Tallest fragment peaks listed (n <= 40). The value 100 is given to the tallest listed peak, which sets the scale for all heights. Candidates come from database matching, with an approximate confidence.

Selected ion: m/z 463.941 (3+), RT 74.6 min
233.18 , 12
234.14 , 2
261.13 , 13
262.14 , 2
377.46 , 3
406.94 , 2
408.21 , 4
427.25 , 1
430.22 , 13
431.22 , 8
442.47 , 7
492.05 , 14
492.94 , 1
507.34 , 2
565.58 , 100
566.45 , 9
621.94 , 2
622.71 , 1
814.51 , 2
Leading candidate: FLFVADAIHK[+229.1629]
Assignment confidence: 99%
Formula: C65[13C]4H105N14[15N]O15; Intensity explained: 84%; Cleavages seen: 3 of 9; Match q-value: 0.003; Source protein: Ribulose bisphosphate carboxylase large chain (cbbL, Q31NB3); Protein positions: 215-224; Organism: Synechococcus elongatus; Neutral mass: 1388.801 Da
What each peak is: 442.47 (y6(2+)), 492.05 (y7(2+)), 565.58 (y8(2+)), 377.46 (y8(3+)), 261.13 (b2), 408.21 (b3), 430.22 (b8-H2O(2+)), 233.18 (a2)

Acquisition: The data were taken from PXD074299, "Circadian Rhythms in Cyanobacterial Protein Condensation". The sample under study is from Synechococcus elongatus PCC 7942 = FACHB-805. Conditions of this sample: strain: PCC 7942; time: dusk; extract: insoluble pellet fraction. Peptides were produced with trypsin as the protease. Note that the data were acquired on Orbitrap Fusion Lumos with CID fragmentation. The fragment scans are low resolution (about ±0.5 m/z).